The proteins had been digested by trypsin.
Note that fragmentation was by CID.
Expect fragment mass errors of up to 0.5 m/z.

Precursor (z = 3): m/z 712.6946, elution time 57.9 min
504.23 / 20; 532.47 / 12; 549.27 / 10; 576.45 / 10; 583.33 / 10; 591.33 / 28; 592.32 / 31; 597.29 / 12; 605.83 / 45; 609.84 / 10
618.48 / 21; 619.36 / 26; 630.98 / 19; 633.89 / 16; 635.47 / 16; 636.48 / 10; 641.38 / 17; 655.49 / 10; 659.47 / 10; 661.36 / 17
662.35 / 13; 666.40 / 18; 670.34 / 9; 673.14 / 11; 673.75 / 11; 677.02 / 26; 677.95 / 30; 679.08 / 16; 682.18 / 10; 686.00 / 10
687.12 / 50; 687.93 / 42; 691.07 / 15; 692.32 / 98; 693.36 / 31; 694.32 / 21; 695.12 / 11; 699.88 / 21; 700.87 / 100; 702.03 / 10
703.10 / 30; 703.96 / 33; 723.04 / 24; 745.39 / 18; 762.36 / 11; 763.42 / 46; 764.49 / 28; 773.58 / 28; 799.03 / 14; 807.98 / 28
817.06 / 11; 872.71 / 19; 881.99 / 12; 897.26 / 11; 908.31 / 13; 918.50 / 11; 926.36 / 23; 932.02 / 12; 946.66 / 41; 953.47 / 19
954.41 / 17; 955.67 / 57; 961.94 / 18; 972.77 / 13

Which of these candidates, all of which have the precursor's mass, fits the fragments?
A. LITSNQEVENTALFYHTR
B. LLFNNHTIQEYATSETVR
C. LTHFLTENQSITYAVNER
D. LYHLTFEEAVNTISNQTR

Pick B, LLFNNHTIQEYATSETVR.

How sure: 0.99
Annotation:
- 504.23: y4
- 591.33: y5
- 692.32: y6
- 763.42: y7
- 926.36: y8
- 592.32: y10++
- 955.67: y16++
- 953.47: b8
- 605.83: b10++
- 687.12: b11++
- 723.04: b12++
- 773.58: b13++
- 817.06: b14++
- 932.02: b16++
- 693.36: y6 isotope
- 764.49: y7 isotope